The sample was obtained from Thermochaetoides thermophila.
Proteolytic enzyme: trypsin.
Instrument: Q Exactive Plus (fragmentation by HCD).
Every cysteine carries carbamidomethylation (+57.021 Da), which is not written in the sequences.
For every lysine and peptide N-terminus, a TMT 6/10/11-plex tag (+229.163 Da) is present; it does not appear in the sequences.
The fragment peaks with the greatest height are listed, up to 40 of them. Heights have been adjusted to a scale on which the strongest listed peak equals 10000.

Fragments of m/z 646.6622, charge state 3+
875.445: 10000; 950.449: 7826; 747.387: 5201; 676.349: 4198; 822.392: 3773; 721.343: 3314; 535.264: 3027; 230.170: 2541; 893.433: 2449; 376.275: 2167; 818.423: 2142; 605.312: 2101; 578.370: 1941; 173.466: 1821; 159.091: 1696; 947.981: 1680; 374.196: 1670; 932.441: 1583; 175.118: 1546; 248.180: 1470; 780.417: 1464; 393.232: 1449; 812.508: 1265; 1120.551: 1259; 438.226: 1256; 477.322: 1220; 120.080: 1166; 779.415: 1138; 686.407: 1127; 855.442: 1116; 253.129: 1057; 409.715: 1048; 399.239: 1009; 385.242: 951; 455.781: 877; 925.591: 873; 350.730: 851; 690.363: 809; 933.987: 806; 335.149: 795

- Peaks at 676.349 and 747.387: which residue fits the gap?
  Here the gap is 71.038, a match for alanine (A) with its residue mass of 71.037.

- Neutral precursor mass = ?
  1936.965 Da, where the mass equals 3 times (m/z − 1.00728).

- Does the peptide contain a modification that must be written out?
  No modification to report.

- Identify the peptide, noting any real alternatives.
  YPDAAAGLGATWSLCR, 0.99

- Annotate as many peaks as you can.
  175.12 is y1, 335.15 is y2, 535.26 is y4, 721.34 is y5, 822.39 is y6, 893.43 is y7, 950.45 is y8, 1120.55 is y10, 393.23 is b1, 605.31 is b3, 676.35 is b4, 747.39 is b5, 818.42 is b6, 875.45 is b7, 932.44 is y8-H2O, 159.09 is immonium W, 230.17 is cleaved tag